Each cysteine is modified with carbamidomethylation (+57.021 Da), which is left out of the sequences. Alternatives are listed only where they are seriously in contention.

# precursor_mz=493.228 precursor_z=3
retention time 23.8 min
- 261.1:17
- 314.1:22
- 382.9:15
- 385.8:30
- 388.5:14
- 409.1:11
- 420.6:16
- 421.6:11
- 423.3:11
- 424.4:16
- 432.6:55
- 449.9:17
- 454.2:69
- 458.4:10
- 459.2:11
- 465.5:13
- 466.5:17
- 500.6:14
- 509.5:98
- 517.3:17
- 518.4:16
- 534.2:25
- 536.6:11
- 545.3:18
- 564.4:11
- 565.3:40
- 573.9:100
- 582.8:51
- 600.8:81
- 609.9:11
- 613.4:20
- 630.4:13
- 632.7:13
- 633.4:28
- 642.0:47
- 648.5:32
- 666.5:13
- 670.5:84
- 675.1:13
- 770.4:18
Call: [-17.0265]-QAMEQHHVQQMK 99%
Modifications: cyclisation to pyroglutamate on the N-terminus; Molecular formula: C61H96N20O19S2; Calculated monoisotopic mass: 1476.6602 Da; Share of listed intensity explained: 41%; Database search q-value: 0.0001; Order not shown by the fragments: Q1-A2, E4-Q5
Peaks accounted for: {"y4": 534.2, "y5": 633.4, "y6": 770.4, "y6++": 385.8, "y7++": 454.2, "y9++": 582.8, "y10++": 648.5, "y10+++": 432.6, "b3": 314.1, "b7++": 423.3, "b9++": 536.6, "b10++": 600.8, "b11++": 666.5, "y4-NH3": 517.3}

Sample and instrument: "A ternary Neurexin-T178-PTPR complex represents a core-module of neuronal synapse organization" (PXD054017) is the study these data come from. The study covers Mus musculus and Rattus norvegicus. Proteins were cut into peptides with trypsin. Fragmentation was done with CID. Low-resolution MS/MS; allow 0.5 m/z on fragment masses.